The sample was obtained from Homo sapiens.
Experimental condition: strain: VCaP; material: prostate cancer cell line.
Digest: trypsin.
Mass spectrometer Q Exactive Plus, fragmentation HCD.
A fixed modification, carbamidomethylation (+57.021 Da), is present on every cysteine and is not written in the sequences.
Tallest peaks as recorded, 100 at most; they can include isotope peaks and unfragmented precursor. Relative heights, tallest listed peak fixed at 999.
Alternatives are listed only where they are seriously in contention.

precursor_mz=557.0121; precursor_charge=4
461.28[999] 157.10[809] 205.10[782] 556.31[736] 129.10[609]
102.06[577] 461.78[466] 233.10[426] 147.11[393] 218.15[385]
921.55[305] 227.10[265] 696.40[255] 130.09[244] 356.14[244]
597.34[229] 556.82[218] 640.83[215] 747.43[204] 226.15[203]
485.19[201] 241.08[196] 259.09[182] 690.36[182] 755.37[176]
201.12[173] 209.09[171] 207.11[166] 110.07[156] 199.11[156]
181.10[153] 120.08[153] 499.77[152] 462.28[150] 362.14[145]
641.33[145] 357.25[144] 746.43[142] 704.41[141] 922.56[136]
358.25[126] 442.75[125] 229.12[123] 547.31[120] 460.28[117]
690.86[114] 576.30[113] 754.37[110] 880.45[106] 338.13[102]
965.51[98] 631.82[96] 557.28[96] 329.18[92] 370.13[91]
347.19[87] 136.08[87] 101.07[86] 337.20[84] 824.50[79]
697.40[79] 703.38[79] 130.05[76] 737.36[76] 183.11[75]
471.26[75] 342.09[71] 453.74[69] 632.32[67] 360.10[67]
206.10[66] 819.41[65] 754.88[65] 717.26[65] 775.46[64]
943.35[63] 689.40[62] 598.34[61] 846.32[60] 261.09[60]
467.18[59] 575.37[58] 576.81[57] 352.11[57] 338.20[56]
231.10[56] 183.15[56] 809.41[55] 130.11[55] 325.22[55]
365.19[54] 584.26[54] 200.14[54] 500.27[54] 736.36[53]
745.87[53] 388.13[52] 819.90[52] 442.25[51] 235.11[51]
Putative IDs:
* TMEPEEEVEDDPKVHLEAK 0.99
Modified residues: none
Calculated monoisotopic mass: 2224.0205 Da
Share of listed intensity explained: 67%
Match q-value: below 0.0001
From protein: T-box transcription factor TBX3 (TBX3, O15119)
Protein positions: 92-110
Organism: Homo sapiens
Interpreted peaks: 147.11: y_1; 218.15: y_2; 347.19: y_3; 460.28: y_4; 597.34: y_5; 696.40: y_6; 824.50: y_7; 921.55: y_8; 461.28: y_8²⁺; 576.30: y_10²⁺; 640.83: y_11²⁺; 690.36: y_12²⁺; 754.88: y_13²⁺; 233.10: b_2; 362.14: b_3; 846.32: b_7; 129.10: y_1-H2O; 130.09: y_1-NH3; 200.14: y_2-H2O; 201.12: y_2-NH3; 329.18: y_3-H2O; 631.82: y_11-H2O²⁺; 745.87: y_13-H2O²⁺; 205.10: a_2; 199.11: int. EP-CO; 209.09: int. EP-H2O; 226.15: int. PK; 227.10: int. EP; 229.12: int. EV; 231.10: int. EE-CO; 241.08: int. EE-H2O; 259.09: int. EE; 261.09: int. ME; 325.22: int. PKV; 338.13: int. EPE-H2O; 342.09: int. EDD-H2O; 356.14: int. EPE; 360.10: int. EDD; 370.13: int. EEE-H2O; 388.13: int. EEE; 462.28: int. PKVH; 485.19: int. EPEE; 575.37: int. PKVHL; 584.26: int. PEEEV; 704.41: int. PKVHLE; 102.06: E immonium; 110.07: H immonium; 130.11: y_1-H2O+i; 206.10: a_2+i; 461.78: y_8²⁺+i; 576.81: y_10²⁺+i; 598.34: y_5+i; 632.32: y_11-H2O²⁺+i; 641.33: y_11²⁺+i; 690.86: y_12²⁺+i; 697.40: y_6+i; 922.56: y_8+i